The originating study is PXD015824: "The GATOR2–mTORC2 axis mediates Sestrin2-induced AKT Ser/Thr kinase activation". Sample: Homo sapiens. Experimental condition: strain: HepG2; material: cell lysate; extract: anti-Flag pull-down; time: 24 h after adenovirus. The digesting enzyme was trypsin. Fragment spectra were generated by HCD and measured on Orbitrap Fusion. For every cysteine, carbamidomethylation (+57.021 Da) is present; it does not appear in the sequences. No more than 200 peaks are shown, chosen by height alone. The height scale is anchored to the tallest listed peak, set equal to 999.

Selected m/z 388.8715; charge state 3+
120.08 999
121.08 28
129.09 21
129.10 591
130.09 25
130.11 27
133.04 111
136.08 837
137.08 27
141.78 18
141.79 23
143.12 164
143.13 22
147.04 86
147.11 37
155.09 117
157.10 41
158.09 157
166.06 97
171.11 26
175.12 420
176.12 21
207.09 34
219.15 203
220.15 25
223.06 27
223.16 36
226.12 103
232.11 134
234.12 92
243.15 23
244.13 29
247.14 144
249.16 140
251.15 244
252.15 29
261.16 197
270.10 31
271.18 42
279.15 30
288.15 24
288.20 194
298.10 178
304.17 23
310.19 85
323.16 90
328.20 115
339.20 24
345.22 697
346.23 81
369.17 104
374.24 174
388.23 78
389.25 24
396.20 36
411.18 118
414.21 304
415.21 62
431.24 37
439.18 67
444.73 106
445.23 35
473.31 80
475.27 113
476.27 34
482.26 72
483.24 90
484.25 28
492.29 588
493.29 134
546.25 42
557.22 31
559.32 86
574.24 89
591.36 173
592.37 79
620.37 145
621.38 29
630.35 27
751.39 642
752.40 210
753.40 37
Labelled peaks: 120.08 is imm. F | 121.08 is imm. F iso1 | 133.04 is imm. C(cam) | 136.08 is imm. Y | 137.08 is imm. Y iso1 | 143.12 is int GI-CO | 158.09 is y1-NH3 | 171.11 is int GI | 175.12 is y1 | 176.12 is y1 iso1 | 219.15 is int VF-CO | 220.15 is int VF-CO iso1 | 223.16 is int IH-CO | 247.14 is int VF | 249.16 is a2 | 251.15 is int IH | 252.15 is int IH iso1 | 270.10 is int HC-CO | 271.18 is y2-NH3 | 288.20 is y2 | 298.10 is int HC | 304.17 is int VFG | 328.20 is y3-NH3 | 345.22 is y3 | 346.23 is y3 iso1 | 396.20 is b3-H2O | 411.18 is int IHC | 414.21 is b3 | 415.21 is b3 iso1 | 444.73 is y7^2+ | 445.23 is y7^2+ iso1 | 475.27 is y4-NH3 | 476.27 is y4-NH3 iso1 | 492.29 is y4 | 493.29 is y4 iso1 | 546.25 is a4 | 574.24 is b4 | 591.36 is y5 | 592.37 is y5 iso1 | 751.39 is y6 | 752.40 is y6 iso1 | 753.40 is y6 iso2
Suggested sequence: YIHCVFGIR
Match confidence: very strong
Other possibilities: nothing close
Modified residues: only the fixed ones
Formula: C54H81N15O12S
Monoisotopic mass: 1163.5910 Da
Share of listed intensity explained: 72%
Bonds covered: 7 of 8
Protein match: Sestrin-2 (SESN2, P58004)
Taxon: Homo sapiens
Peptide ends: one end was not made by the enzyme
Order not shown by the fragments: Y1-I2